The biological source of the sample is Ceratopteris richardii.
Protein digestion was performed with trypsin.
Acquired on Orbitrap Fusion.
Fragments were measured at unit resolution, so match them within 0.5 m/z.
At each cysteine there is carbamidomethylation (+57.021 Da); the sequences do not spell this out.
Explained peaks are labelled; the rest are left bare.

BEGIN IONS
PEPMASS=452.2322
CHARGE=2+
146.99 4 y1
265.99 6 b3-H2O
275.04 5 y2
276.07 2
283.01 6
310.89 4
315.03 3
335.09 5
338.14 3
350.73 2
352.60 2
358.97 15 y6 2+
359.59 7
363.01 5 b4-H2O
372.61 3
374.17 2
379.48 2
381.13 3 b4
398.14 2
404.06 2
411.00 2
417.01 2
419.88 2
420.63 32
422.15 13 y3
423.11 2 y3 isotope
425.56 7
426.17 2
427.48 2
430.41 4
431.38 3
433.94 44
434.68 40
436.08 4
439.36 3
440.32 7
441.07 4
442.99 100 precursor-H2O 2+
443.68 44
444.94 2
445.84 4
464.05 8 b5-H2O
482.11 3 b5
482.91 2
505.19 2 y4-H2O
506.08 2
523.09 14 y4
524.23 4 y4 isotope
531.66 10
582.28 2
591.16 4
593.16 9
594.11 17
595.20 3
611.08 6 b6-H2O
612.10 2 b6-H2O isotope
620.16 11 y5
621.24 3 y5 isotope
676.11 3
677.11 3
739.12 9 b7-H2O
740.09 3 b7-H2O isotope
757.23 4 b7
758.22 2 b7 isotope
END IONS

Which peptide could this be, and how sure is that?
EGPPTFQK 0.99